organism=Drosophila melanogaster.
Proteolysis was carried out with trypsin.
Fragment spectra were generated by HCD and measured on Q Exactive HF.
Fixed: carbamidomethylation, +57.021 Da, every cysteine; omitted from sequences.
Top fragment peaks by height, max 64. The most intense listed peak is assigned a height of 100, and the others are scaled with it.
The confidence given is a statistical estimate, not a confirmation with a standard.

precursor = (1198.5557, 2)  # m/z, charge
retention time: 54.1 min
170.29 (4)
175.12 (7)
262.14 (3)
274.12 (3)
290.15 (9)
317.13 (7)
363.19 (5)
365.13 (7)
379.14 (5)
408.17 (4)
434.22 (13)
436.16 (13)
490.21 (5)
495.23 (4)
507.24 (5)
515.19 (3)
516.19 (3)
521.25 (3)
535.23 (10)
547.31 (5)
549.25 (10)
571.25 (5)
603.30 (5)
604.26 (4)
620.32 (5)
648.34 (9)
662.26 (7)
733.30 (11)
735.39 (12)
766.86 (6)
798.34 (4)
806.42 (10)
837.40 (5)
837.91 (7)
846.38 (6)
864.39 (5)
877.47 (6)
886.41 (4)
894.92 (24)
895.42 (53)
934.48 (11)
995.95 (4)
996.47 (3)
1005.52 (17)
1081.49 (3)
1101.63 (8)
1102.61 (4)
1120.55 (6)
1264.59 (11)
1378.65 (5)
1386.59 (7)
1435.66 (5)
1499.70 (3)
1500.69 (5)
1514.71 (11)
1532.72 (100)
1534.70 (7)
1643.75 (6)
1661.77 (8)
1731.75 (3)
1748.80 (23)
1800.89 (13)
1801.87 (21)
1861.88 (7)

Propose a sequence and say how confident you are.
VGCFALSEPGNGSDAGAASTIATDK
Match confidence: 99%

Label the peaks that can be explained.
y2 262.14, b3 317.13, y3 363.19, int GCF 365.13, int CFA 379.14, y4 434.22, a5 507.24, b5 535.23, y5 547.31, y7 735.39, y17(2+) 766.86, y8 806.42, b8-18 846.38, b8 864.39, y9 877.47, y10 934.48, y11 1005.52, y12 1120.55, y14 1264.59, y15 1378.65, y16 1435.66, y17-18 1514.71, y17 1532.72, y18-18 1643.75, y18 1661.77, y19 1748.80, y20 1861.88